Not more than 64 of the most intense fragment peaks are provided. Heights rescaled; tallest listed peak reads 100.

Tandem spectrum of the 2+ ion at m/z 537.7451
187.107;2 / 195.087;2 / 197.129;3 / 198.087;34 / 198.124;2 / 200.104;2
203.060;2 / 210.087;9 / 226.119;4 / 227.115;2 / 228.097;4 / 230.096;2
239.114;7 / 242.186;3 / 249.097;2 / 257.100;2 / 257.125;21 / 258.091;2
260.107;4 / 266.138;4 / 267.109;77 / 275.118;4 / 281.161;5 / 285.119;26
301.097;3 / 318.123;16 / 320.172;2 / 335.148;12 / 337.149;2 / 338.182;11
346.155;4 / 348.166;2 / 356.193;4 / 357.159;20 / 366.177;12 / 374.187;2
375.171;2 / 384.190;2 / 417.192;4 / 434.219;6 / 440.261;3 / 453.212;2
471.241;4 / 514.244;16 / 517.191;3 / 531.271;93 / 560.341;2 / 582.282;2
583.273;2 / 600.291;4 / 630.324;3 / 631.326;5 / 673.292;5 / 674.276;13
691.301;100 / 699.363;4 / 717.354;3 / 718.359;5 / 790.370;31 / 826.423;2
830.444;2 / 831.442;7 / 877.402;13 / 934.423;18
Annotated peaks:
335.148  y2
434.219  y3
531.271  y4
691.301  y5
346.155  y5^2
790.370  y6
877.402  y7
934.423  y8
198.087  b3
285.119  b4
384.190  b5
318.123  y2-NH3
417.192  y3-NH3
514.244  y4-NH3
674.276  y5-NH3
267.109  b4-H2O
366.177  b5-H2O
257.125  a4
356.193  a5
187.107  int SV
197.129  int PV
230.096  int C[+57.0215]P-CO
258.091  int C[+57.0215]P
260.107  int VC[+57.0215]
357.159  int VC[+57.0215]P
517.191  int C[+57.0215]PVC[+57.0215]
First choice: [+26.0157]-GGGSVC[+57.0215]PVC[+57.0215]R, probability 0.90
Modified residues: an acetaldehyde adduct on the N-terminus, carbamidomethylation on C6 and carbamidomethylation on C9
Calculated monoisotopic mass: 1073.4746 Da
Mass error: +0.9 ppm
Explained intensity: 80%
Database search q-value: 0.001
Organism: Homo sapiens
Precursor neutral mass: 1073.476 Da

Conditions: Digestion protease: trypsin. Recorded with HCD fragmentation (instrument: Q Exactive).